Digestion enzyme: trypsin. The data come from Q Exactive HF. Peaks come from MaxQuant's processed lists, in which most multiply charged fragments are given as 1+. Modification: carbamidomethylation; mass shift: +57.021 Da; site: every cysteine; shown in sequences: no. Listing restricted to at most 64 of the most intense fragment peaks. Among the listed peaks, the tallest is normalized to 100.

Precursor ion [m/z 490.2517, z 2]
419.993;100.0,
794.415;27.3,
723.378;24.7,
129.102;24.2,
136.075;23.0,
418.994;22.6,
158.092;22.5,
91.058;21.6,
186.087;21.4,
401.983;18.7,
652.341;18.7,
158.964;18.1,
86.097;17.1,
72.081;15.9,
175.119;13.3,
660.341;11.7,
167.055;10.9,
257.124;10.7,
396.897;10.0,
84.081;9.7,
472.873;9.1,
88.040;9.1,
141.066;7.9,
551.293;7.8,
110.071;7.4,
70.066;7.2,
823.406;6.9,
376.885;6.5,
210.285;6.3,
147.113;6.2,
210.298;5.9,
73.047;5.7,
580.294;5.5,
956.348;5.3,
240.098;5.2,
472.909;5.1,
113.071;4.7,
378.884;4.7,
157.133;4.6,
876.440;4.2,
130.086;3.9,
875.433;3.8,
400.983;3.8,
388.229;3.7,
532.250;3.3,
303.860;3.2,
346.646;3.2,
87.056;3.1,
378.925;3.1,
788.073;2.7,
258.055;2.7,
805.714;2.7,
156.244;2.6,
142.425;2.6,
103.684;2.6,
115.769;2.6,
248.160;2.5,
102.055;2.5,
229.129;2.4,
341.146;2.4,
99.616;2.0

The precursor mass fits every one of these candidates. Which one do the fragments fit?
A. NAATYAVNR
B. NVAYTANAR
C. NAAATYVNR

Choose C, NAAATYVNR.

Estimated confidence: confident, 99%
Annotation: 72.081 Imm-V, 87.056 a1, 136.075 Imm-Y, 158.092 a2, 175.119 y1, 186.087 b2, 229.129 a3, 240.098 b3-NH3, 257.124 b3, 388.229 y3, 551.293 y4, 652.341 y5, 723.378 y6, 794.415 y7